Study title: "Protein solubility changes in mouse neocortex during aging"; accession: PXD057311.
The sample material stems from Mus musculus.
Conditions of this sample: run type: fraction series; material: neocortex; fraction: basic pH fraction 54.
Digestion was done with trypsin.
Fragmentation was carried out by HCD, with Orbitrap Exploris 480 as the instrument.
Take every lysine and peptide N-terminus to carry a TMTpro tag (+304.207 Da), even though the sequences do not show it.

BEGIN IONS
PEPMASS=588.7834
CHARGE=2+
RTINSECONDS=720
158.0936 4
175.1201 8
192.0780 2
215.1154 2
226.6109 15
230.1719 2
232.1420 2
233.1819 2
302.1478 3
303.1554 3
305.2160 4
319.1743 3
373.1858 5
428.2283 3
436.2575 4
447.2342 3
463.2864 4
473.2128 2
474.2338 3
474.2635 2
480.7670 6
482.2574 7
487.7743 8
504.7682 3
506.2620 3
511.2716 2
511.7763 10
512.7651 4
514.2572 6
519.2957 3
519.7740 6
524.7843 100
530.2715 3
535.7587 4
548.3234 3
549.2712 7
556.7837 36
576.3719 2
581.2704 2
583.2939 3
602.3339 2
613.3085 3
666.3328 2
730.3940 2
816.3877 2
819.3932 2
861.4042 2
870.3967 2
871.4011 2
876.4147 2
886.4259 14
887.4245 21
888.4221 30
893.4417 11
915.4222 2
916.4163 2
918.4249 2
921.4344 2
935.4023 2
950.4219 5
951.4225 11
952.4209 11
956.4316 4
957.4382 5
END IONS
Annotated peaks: 175.1201 [y1], 232.1420 [y2], 319.1743 [y3], 447.2342 [y4], 436.2575 [b1], 583.2939 [b2], 158.0936 [y1-NH3], 215.1154 [y2-NH3], 302.1478 [y3-NH3], 530.2715 [y5-CH4SO], 519.2957 [b2-CH4SO], 666.3328 [b3-CH4SO], 556.7837 [prec-CH4SO++], 305.2160 [cleaved tag]
ID: MM(ox)M(ox)QSGR
Confidence: fairly confident, 85%
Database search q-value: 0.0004 | Precursor neutral mass: 1175.552 Da